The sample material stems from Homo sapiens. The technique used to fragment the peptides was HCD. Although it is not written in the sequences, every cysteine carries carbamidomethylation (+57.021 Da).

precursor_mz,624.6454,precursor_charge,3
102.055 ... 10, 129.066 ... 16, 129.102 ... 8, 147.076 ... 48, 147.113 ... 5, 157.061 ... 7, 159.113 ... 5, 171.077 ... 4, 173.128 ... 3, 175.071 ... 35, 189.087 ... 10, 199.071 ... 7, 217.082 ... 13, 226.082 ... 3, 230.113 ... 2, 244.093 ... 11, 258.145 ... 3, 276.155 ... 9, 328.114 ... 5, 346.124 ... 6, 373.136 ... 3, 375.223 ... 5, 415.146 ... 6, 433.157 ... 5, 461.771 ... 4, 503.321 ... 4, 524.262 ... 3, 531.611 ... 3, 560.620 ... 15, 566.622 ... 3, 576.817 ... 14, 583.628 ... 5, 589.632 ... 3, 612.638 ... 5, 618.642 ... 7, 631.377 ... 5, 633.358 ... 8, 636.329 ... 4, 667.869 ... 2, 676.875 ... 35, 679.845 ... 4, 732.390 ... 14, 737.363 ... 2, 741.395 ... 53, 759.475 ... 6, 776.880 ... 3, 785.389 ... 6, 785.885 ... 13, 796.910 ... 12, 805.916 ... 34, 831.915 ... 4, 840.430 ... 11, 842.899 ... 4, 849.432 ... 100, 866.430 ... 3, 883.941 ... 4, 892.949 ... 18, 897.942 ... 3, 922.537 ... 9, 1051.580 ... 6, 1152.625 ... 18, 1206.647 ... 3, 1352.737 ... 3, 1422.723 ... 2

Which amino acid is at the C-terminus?
The residue is lysine (K).

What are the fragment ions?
[(147.11, "y1"), (276.16, "y2"), (375.22, "y3"), (503.32, "y4"), (631.38, "y5"), (759.48, "y6"), (922.54, "y7"), (461.77, "y7(2+)"), (1051.58, "y8"), (1152.63, "y9"), (576.82, "y9(2+)"), (633.36, "y10(2+)"), (1352.74, "y11"), (676.88, "y11(2+)"), (741.40, "y12(2+)"), (805.92, "y13(2+)"), (849.43, "y14(2+)"), (566.62, "y14(3+)"), (892.95, "y15(2+)"), (175.07, "b2"), (129.10, "y1-18"), (258.15, "y2-18"), (667.87, "y11-18(2+)"), (732.39, "y12-18(2+)"), (796.91, "y13-18(2+)"), (840.43, "y14-18(2+)"), (883.94, "y15-18(2+)"), (157.06, "b2-18"), (244.09, "b3-18"), (373.14, "b4-18"), (147.08, "a2"), (618.64, "parent-18(3+)"), (189.09, "int SE-28"), (199.07, "int SE-18"), (217.08, "int SE"), (328.11, "int SEE-18"), (346.12, "int SEE"), (433.16, "int SSEE"), (102.06, "imm E")]

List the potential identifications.
SSSEESITEYKQKVEK (confidence 99%)